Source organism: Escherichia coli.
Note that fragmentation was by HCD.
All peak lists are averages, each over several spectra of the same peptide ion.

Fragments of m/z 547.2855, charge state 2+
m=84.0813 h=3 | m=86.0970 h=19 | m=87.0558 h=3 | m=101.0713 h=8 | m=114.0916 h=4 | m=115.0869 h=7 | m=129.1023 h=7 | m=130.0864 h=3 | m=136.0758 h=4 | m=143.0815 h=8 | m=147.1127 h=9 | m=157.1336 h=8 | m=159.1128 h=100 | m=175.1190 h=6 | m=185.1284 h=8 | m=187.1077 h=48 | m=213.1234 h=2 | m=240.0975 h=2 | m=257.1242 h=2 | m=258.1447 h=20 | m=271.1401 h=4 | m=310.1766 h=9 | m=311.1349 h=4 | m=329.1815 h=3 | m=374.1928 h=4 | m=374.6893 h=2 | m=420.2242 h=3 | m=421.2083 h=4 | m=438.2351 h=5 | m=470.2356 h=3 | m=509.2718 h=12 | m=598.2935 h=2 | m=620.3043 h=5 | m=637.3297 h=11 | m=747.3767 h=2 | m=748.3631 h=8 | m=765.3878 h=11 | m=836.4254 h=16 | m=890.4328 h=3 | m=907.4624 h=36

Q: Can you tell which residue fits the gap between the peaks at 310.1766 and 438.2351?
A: Between the peaks lies a gap of 128.0585, matching glutamine (Q), for which the residue mass is 128.0586.

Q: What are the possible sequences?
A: SVAAQQAQYK
Estimated confidence: 99%

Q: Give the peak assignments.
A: imm. K-NH3 at 84.0813; imm. Q at 101.0713; int. AA-CO at 115.0869; y1-H2O at 129.1023; y1-NH3 at 130.0864; imm. Y at 136.0758; int. AA at 143.0815; y1 at 147.1127; a2 at 159.1128; b2 at 187.1077; int. QQ at 257.1242; b3 at 258.1447; int. AAQ at 271.1401; y2 at 310.1766; b4 at 329.1815; y3-H2O at 420.2242; y3-NH3 at 421.2083; y3 at 438.2351; y4 at 509.2718; y5-NH3 at 620.3043; y5 at 637.3297; y6-NH3 at 748.3631; y6 at 765.3878; y7 at 836.4254; y8-NH3 at 890.4328; y8 at 907.4624

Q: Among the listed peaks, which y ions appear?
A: y1, y2, y3, y4, y5, y6, y7 and y8.

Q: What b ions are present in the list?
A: b2, b3 and b4.